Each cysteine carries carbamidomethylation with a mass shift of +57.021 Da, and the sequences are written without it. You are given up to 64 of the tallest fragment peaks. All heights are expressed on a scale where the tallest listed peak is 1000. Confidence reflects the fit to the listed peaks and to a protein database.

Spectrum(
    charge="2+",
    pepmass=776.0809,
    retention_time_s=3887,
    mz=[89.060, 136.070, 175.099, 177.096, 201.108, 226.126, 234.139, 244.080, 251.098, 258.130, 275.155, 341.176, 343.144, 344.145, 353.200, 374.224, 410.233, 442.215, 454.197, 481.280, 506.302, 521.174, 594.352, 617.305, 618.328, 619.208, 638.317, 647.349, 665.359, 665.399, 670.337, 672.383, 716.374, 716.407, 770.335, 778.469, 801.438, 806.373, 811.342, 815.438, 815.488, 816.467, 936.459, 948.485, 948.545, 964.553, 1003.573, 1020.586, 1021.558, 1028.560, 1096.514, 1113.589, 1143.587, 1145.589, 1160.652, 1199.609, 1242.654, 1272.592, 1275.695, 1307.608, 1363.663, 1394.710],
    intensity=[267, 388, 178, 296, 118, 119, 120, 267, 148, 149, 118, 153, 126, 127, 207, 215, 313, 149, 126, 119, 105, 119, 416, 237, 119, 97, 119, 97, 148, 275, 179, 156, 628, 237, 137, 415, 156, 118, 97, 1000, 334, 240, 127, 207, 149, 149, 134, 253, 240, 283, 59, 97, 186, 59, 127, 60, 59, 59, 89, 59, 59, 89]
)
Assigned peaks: none
Call: none found
Some peaks fit a peptide that may have been co-isolated: APLAQIAINAGYDGGVVVNEVQK [z=3] - 481.280 is b(5), 594.352 is b(6), 665.399 is b(7), 1020.586 is b(11), 1028.560 is y(10), 1143.587 is y(11)

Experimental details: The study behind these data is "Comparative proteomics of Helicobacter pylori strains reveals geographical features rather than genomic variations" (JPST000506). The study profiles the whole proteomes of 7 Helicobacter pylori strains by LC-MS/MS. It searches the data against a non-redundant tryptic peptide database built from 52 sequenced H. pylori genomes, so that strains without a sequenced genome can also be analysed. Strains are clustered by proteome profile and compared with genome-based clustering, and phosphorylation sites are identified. Sample conditions: organism: Helicobacter pylori. Digestion of the proteins employed trypsin.